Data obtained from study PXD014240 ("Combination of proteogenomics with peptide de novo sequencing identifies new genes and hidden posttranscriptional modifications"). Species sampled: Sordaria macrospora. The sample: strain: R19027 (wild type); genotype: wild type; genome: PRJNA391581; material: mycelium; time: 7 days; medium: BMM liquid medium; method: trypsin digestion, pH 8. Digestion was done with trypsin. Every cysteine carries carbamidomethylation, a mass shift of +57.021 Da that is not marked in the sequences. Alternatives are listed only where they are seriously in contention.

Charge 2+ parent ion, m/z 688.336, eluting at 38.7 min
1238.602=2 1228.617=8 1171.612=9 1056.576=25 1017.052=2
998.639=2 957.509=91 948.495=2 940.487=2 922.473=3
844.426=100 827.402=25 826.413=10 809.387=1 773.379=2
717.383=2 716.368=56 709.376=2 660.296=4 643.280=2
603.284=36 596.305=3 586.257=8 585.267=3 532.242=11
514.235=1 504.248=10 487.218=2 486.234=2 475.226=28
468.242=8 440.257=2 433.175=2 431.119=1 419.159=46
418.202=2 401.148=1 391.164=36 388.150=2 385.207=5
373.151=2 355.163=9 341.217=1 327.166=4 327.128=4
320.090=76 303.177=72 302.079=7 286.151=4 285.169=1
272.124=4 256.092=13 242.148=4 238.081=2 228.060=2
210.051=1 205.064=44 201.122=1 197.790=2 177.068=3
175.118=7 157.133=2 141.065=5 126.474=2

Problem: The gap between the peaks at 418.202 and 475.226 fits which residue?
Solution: Gap 57.024: glycine (G), residue mass 57.021.

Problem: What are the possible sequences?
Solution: M(ox)GDVIQLQGDQR
P(correct): 0.99

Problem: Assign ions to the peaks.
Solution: 844.426 = y7 | 957.509 = y8 | 320.090 = b3 | 303.177 = y2 | 716.368 = y6 | 419.159 = b4 | 205.064 = b2 | 391.164 = a4 | 603.284 = y5 | 475.226 = y4 | 1056.576 = y9 | 827.402 = y7-NH3 | 256.092 = b3-CH4SO | 532.242 = b5 | 826.413 = y7-H2O | 504.248 = a5 | 355.163 = b4-CH4SO | 1171.612 = y10 | 468.242 = b5-CH4SO | 586.257 = y5-NH3 | 1228.617 = y11 | 175.118 = y1 | 302.079 = b3-H2O | 385.207 = int. GDVI | 141.065 = b2-CH4SO | 242.148 = int. IQ | 272.124 = int. GDV | 286.151 = y2-NH3 | 660.296 = b6 | 177.068 = a2 | 596.305 = b6-CH4SO | 585.267 = y5-H2O | 940.487 = y8-NH3 | 773.379 = b7 | 418.202 = y3 | 643.280 = b6-NH3 | 514.235 = b5-H2O | 285.169 = y2-H2O | 401.148 = b4-H2O | 341.217 = int. VIQ

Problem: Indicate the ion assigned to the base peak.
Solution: The signal at m/z 844.426 is annotated y7: the last 7 residues (QLQGDQR), charge 1+.

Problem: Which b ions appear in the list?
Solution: b2, b3, b4, b5, b6 and b7.